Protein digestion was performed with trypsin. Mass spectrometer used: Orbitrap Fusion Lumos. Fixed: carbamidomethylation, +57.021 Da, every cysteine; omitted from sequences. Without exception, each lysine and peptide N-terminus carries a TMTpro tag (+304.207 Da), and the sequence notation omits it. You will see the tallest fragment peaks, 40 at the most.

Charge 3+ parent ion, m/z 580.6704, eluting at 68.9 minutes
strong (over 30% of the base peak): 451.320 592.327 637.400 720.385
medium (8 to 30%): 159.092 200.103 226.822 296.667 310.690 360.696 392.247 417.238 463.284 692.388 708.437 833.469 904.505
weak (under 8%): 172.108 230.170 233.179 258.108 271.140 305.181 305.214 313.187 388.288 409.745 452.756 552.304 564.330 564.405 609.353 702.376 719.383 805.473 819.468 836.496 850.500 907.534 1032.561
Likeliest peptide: SAEQLAQAWK 0.99
Modified residues: only the fixed ones | Elemental formula: C66[13C]14H128N16[15N]4O22 | Calculated mass: 1738.9863 Da | Precursor mass error: +1.8 ppm | Share of listed intensity explained: 81% | Bonds covered: 9 of 9 | Observed mass: 1738.989 Da | Residues the ladder does not order: none
Assigned peaks: 720.385 (b4), 451.320 (y1), 637.400 (y2), 592.327 (b3), 463.284 (b2), 708.437 (y3), 833.469 (b5), 904.505 (b6), 159.092 (imm W), 200.103 (int. AQ), 310.690 (y2-NH3(2+)), 692.388 (a4), 392.247 (b1), 819.468 (y4-NH3), 836.496 (y4), 305.214 (whole tag), 564.330 (a3), 805.473 (a5), 907.534 (y5), 258.108 (int. EQ), 702.376 (b4-H2O), 1032.561 (b7), 172.108 (int. AQ-CO), 313.187 (int. QLA), 271.140 (int. AQA)